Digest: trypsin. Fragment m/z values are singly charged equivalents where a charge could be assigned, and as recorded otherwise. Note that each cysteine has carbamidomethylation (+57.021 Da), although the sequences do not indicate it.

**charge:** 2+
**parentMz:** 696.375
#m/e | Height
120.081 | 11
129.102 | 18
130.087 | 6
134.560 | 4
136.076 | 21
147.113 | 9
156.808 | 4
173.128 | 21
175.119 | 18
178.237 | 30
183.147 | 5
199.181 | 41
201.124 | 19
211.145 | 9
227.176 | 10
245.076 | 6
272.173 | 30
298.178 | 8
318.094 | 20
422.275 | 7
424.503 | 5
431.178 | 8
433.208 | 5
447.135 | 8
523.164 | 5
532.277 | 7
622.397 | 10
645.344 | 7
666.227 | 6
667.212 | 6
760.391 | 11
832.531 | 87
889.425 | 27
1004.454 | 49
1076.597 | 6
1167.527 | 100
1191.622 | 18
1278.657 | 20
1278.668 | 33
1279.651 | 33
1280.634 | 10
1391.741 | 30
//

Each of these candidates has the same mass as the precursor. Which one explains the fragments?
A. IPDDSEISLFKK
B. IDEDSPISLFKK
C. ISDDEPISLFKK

ISDDEPISLFKK, choice C.

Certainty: very strong
Fragment assignments: 832.531 y7; 1391.741 p; 173.128 a2; 318.094 internal SDD; 1278.657 y11; 201.124 b2; 129.102 y1-H2O; 1191.622 y10; 120.081 Imm-F; 622.397 y5; 147.113 y1; 447.135 internal SDDE; 431.178 b4; 298.178 internal PIS; 422.275 y3; 1076.597 y9; 130.087 y1-NH3